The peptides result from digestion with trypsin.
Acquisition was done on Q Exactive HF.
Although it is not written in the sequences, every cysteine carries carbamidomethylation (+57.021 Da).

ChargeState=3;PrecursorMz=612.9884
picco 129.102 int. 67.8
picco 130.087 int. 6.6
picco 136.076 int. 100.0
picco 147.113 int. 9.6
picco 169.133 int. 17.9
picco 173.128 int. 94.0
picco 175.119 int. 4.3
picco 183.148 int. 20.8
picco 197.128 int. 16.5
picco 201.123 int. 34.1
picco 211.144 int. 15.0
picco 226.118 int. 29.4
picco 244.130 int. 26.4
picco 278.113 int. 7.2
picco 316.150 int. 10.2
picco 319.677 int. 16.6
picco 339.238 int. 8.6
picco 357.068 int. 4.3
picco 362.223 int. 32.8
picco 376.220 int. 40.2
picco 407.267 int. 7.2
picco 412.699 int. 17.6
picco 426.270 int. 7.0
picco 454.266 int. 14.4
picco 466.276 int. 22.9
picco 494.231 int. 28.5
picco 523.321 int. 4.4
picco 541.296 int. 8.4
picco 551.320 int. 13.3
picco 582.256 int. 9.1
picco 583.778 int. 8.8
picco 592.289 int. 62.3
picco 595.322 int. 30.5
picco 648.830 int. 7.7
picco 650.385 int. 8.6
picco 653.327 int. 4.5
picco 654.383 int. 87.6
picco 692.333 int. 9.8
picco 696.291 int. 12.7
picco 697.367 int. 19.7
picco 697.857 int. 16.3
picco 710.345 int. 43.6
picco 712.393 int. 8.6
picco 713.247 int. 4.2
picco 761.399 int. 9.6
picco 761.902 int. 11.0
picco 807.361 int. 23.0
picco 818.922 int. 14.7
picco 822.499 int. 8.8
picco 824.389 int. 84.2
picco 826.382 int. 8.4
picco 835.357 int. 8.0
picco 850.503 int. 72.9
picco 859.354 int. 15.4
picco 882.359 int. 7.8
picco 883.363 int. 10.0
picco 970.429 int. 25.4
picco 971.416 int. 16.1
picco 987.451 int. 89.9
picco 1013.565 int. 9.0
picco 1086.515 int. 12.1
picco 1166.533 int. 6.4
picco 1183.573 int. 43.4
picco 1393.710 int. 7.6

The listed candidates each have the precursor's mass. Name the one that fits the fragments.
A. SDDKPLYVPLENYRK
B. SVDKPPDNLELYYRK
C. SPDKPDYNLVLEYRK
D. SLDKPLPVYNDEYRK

SLDKPLPVYNDEYRK, option D.

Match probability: 0.99
Identified fragments:
129.102 y1-H2O+
130.087 y1-NH3+
136.076 immonium Y
147.113 y1+
169.133 internal PV-CO
173.128 a2+
183.148 internal PL-CO
197.128 internal PV
201.123 b2+
211.144 internal PL
244.130 internal DK
278.113 internal YN
316.150 b3+
339.238 internal KPL
376.220 b7++
407.267 internal PLPV
412.699 y6++
454.266 internal LDKP
466.276 y3+
494.231 y7++
541.296 b5+
583.778 y9-NH3++
592.289 y9++
595.322 y4+
648.830 y10++
654.383 b6+
692.333 y5-H2O+
697.367 y11++
710.345 y5+
761.399 y12++
761.902 y12++ M+1
807.361 y6-NH3+
818.922 y13++
824.389 y6+
850.503 b8+
970.429 y7-NH3+
987.451 y7+
1013.565 b9+
1086.515 y8+
1166.533 y9-NH3+
1183.573 y9+
1393.710 y11+